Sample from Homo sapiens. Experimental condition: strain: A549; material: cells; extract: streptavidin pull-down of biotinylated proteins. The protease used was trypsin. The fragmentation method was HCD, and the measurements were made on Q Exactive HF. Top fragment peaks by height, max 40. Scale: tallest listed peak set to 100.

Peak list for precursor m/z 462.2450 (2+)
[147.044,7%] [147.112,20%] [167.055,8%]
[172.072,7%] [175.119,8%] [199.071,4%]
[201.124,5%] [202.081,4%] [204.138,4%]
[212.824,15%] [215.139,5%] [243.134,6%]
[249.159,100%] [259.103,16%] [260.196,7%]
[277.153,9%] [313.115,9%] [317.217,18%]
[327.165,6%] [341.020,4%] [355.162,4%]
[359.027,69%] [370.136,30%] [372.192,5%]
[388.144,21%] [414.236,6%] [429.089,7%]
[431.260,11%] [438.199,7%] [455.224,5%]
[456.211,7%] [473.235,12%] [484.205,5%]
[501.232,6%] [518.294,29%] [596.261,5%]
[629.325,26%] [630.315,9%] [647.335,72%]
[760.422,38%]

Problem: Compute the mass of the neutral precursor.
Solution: By the relation M = (m/z − 1.00728) × 2, M is 922.475 Da.

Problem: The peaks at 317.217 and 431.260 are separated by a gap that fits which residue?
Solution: The difference is 114.043, which corresponds to asparagine (N), residue mass 114.043.

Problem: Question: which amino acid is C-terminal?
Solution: It is lysine (K).

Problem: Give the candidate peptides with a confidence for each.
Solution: YLESNGIK
Confidence in the match: confident, 99%
Other possibilities: none in contention

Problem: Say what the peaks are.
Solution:
y1	147.112
int(NG)	172.072
int(SN)	202.081
int(LE-28)	215.139
int(LE)	243.134
a2	249.159
int(SNG)	259.103
y2	260.196
b2	277.153
y3	317.217
int(ESNG)	388.144
y4-17	414.236
y4	431.260
y5	518.294
y6-18	629.325
y6-17	630.315
y6	647.335
y7	760.422

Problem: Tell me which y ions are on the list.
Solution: y1, y2, y3, y4, y5, y6 and y7.

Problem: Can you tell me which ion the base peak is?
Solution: The peak at m/z 249.159 is assigned to a2, which represents the first 2 residues (YL), charge 1+, minus CO.

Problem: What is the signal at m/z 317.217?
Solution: The signal at m/z 317.217 is annotated y3: the last 3 residues (GIK), charge 1+.